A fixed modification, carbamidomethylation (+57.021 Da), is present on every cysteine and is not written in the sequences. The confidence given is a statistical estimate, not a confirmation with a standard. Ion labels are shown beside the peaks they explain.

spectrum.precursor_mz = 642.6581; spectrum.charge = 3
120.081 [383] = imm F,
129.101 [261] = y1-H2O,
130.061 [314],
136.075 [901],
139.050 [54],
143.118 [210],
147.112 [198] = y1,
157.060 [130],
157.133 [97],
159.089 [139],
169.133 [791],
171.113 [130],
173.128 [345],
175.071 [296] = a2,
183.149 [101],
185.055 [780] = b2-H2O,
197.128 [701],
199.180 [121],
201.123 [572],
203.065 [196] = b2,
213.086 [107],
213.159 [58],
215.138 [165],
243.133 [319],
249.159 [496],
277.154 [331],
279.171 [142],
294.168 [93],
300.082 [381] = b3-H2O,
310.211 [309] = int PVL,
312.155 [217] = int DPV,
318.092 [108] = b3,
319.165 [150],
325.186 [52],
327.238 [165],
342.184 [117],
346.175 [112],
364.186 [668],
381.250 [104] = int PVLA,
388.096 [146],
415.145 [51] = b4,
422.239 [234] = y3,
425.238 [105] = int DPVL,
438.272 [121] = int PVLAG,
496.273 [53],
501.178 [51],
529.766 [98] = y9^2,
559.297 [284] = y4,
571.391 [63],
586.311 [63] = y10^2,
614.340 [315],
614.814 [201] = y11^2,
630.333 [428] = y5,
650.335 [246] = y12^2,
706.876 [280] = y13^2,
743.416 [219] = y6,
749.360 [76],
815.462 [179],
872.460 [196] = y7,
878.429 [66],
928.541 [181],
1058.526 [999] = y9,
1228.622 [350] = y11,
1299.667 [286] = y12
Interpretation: DSDPVLAGIGEEIAHFQK, secure
Chemical formula: C85H132N22O29
Theoretical neutral mass: 1924.9531 Da
Mass error: -0.3 ppm
Cleavages seen: 14 of 17
Source protein: Nuclear pore complex protein Nup214 (Nup214, Q80U93)
Location: 692-709
Taxon: Mus musculus

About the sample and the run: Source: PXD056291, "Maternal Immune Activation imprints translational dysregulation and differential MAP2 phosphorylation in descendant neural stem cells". The biological material was derived from Mus musculus. Sample details: material: neural stem cell line from fetal forebrain. Proteins were cut into peptides with trypsin. MS used: Q Exactive.